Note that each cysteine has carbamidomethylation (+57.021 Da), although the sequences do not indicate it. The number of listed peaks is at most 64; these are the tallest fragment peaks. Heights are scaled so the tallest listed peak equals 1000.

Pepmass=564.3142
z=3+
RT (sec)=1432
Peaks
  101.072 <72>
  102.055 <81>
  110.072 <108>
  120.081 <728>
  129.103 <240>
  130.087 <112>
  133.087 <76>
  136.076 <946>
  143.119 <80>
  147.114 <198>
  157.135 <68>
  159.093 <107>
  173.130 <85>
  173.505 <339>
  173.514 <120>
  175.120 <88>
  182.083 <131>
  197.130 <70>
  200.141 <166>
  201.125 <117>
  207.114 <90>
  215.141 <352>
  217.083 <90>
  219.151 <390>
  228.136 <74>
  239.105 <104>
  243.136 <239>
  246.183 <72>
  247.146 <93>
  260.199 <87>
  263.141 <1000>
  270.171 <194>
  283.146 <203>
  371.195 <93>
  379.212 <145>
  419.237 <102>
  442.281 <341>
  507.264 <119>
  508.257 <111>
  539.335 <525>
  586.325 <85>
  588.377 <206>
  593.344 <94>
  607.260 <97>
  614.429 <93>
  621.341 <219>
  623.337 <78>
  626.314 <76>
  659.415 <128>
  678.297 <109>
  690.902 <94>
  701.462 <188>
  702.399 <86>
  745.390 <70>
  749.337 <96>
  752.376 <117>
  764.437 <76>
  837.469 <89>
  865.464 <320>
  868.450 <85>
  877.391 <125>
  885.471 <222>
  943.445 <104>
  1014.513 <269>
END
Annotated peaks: 147.11 -> y1, 246.18 -> y2, 173.13 -> y3^2, 614.43 -> y6, 701.46 -> y7, 690.90 -> y14^2, 764.44 -> y15^2, 877.39 -> b8, 129.10 -> y1-H2O, 130.09 -> y1-NH3, 283.15 -> a2, 110.07 -> imm H, 120.08 -> imm F, 136.08 -> imm Y
Shortlist:
1. YFGGHSDLLSGVLVVK (secure, 99%)
Calculated monoisotopic mass: 1689.9090 Da; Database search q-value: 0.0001; Source protein: Uncharacterized trans-sulfuration enzyme YHR112C (YHR112C, P38716); Protein positions: 199-214; Order not fixed by the main ion series: G3-L8, G11-L13

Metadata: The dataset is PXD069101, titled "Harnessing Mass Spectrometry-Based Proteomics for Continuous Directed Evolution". This sample is of Saccharomyces cerevisiae origin. Conditions of this sample: method: nano C18 LC, Orbitrap Fusion DDA, label-free. Proteins were subjected to digestion with trypsin. The spectra were recorded with HCD fragmentation.